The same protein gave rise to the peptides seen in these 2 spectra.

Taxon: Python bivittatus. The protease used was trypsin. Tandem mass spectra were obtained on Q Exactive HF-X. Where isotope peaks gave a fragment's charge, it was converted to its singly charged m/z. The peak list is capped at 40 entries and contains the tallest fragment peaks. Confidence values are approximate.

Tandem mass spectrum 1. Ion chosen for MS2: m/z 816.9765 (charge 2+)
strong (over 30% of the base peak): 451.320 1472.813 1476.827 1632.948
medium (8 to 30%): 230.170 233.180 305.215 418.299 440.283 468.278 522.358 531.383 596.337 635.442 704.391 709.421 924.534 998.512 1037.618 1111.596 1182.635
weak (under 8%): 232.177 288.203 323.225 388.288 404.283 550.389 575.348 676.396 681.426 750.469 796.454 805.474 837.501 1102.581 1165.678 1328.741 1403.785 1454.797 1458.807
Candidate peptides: {"(tmtpro)-YQLSSDLAK(tmtpro)": "very strong"}
Explained peaks: 305.22 cleaved tag, 440.28 a1+, 451.32 y1+, 468.28 b1+, 522.36 y2+, 596.34 b2+, 635.44 y3+, 681.43 a3+, 709.42 b3+, 750.47 y4+, 796.45 b4+, 837.50 y5+, 924.53 y6+, 998.51 b6+, 1037.62 y7+, 1111.60 b7+, 1165.68 y8+, 1182.64 b8+, 1632.95 precursor+

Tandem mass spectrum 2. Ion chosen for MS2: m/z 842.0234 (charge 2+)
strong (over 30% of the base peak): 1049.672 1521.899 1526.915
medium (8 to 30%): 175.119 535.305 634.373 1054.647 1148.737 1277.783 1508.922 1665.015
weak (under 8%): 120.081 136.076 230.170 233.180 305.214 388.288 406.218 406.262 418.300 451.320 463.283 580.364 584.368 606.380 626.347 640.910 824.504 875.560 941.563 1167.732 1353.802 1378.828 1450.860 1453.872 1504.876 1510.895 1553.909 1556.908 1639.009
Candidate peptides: {"(tmtpro)-TEVPPLLLLLDR": "very strong"}
Explained peaks: 175.12 y1+, 305.21 cleaved tag, 406.26 b1+, 535.31 b2+, 606.38 a3+, 634.37 b3+, 941.56 b6+, 1049.67 y9+, 1054.65 b7+, 1148.74 y10+, 1167.73 b8+, 1277.78 y11+, 1508.92 b11+

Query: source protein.
Vacuolar protein sorting-associated protein 45 (VPS45, A0A9F2NIU7).

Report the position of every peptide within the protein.
YQLSSDLAK (151-159), TEVPPLLLLLDR (181-192).

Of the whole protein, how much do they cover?
Of 546 residues, they cover 21 (4%).